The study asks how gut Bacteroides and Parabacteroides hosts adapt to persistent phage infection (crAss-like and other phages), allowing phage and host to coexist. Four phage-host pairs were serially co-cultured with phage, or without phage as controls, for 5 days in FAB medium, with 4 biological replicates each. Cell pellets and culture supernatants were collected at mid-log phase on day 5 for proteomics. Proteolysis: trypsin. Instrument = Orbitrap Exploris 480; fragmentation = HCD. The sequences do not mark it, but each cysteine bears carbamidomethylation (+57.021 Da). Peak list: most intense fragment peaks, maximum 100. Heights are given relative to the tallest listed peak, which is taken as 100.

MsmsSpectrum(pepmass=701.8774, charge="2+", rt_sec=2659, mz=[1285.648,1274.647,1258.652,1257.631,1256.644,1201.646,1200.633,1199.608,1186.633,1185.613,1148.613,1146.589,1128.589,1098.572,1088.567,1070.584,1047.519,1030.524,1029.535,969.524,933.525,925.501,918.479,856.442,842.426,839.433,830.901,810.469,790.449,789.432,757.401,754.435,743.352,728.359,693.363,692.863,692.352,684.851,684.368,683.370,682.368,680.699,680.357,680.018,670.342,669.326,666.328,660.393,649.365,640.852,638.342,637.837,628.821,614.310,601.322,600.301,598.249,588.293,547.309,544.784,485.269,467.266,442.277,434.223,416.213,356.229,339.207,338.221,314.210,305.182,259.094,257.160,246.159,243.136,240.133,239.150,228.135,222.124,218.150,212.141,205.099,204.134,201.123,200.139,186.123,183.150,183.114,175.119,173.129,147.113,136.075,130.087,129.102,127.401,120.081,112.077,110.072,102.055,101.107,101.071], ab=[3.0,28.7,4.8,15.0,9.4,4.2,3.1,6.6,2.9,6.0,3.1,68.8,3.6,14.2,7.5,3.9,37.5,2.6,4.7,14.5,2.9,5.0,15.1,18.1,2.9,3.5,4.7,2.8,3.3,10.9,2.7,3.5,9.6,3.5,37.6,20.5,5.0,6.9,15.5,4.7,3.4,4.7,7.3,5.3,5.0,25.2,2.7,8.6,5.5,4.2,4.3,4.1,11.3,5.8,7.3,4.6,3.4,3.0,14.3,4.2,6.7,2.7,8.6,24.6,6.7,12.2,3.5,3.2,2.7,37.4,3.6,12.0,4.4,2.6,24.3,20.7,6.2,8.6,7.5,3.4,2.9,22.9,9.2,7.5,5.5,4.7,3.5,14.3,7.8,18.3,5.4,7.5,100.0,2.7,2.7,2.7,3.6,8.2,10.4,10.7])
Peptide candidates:
  KQVEEEIIETGK, firm
Modified residues: none
Elemental formula: C60H103N15O23
Precursor error: +3.6 ppm
Intensity explained: 70%
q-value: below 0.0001
Measured neutral mass: 1401.740 Da
Stretches of unproven order: none
Annotation:
mz,ion
147.113,y1
204.134,y2
305.182,y3
434.223,y4
547.309,y5
660.393,y6
789.432,y7
918.479,y8
1047.519,y9
1146.589,y10
1274.647,y11
257.160,b2
356.229,b3
485.269,b4
614.310,b5
743.352,b6
856.442,b7
969.524,b8
1098.572,b9
1199.608,b10
1256.644,b11
628.821,b11 2+
129.102,y1-H2O
130.087,y1-NH3
186.123,y2-H2O
416.213,y4-H2O
1128.589,y10-H2O
1257.631,y11-NH3
239.150,b2-H2O
240.133,b2-NH3
338.221,b3-H2O
339.207,b3-NH3
467.266,b4-H2O
101.107,a1
692.863,parent-H2O 2+
693.363,parent-NH3 2+
200.139,internal QV-CO
228.135,internal QV
243.136,internal EI
259.094,internal EE
101.071,immonium Q
102.055,immonium E